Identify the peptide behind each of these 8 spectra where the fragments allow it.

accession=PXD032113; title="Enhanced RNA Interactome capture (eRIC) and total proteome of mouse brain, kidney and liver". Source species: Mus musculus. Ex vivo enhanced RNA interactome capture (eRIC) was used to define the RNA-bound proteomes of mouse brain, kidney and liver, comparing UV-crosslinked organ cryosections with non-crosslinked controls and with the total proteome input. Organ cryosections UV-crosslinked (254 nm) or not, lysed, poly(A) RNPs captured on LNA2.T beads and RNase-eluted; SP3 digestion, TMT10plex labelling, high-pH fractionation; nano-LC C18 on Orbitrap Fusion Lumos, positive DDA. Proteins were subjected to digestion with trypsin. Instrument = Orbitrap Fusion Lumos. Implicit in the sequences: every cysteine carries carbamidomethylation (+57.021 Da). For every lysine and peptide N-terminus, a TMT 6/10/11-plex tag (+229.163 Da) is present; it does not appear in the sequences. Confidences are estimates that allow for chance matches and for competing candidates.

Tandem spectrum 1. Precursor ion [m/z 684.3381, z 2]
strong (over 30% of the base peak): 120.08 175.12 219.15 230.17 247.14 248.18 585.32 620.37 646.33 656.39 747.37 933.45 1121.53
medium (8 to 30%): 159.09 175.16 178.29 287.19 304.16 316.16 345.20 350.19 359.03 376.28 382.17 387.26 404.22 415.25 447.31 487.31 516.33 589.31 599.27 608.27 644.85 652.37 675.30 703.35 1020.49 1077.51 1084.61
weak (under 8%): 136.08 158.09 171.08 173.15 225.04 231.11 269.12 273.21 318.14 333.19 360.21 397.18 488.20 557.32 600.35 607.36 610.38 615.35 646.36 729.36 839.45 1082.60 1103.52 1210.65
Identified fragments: nothing assigned
Top candidate: unassigned

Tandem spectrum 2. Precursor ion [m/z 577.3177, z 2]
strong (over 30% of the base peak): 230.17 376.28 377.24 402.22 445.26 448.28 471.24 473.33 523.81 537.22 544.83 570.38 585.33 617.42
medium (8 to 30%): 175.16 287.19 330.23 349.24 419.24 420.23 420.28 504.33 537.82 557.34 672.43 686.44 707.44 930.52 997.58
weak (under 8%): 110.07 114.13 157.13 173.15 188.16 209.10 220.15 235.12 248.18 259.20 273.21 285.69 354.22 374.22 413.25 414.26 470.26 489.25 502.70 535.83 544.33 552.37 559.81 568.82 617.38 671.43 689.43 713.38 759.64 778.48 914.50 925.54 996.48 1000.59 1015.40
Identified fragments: nothing assigned
Top candidate: unknown

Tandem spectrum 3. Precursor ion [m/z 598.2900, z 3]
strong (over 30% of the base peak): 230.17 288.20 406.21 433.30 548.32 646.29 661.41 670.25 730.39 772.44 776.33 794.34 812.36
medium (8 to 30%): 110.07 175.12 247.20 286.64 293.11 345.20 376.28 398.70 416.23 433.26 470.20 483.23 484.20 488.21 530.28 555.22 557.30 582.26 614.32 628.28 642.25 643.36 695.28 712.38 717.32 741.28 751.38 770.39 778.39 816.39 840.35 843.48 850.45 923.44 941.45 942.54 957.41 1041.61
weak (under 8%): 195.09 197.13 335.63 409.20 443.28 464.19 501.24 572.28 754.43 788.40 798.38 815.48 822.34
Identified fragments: nothing assigned
Top candidate: unidentified

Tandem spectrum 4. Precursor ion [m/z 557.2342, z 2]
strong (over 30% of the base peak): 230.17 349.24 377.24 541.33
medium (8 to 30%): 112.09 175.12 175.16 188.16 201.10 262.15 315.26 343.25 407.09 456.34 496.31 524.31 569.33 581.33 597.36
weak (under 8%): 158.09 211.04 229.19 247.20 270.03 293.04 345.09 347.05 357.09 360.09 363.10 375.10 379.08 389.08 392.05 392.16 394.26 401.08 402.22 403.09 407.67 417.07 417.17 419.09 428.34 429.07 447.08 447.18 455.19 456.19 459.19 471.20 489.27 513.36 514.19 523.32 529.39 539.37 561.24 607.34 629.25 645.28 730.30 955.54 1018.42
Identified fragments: nothing assigned
Top candidate: no confident match

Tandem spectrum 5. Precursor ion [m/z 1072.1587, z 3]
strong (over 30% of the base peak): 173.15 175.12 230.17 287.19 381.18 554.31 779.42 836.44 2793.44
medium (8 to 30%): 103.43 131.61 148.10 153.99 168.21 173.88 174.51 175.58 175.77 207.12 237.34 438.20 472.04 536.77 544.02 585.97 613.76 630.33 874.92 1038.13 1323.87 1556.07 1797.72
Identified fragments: nothing assigned
Top candidate: unidentified

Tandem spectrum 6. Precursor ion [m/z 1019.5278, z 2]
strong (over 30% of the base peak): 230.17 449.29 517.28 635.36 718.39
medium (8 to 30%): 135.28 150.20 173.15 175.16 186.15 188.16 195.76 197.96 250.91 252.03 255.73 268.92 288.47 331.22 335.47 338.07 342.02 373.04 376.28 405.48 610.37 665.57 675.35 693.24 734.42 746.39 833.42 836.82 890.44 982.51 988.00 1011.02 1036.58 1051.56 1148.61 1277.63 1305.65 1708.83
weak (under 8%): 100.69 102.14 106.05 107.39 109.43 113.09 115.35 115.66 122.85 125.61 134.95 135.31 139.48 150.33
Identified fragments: nothing assigned
Top candidate: no reliable match

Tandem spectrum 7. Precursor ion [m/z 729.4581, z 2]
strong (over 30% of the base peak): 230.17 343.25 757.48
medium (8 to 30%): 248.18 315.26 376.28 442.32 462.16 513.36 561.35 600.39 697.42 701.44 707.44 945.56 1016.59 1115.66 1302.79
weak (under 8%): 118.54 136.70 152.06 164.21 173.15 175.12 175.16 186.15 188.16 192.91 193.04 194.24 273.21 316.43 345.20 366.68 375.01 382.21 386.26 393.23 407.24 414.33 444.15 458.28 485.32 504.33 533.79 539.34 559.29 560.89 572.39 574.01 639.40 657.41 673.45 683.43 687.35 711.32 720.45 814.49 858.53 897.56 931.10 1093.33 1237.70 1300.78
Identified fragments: nothing assigned
Top candidate: unassigned

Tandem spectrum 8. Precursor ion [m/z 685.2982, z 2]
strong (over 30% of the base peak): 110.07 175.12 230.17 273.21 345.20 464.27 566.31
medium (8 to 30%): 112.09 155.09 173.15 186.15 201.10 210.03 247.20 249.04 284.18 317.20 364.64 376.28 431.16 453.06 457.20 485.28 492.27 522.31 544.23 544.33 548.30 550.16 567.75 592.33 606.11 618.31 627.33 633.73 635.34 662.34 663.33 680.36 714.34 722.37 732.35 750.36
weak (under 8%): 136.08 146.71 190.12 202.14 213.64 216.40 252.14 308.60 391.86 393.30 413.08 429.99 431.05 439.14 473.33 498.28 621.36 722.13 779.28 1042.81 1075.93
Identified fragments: nothing assigned
Top candidate: no peptide assigned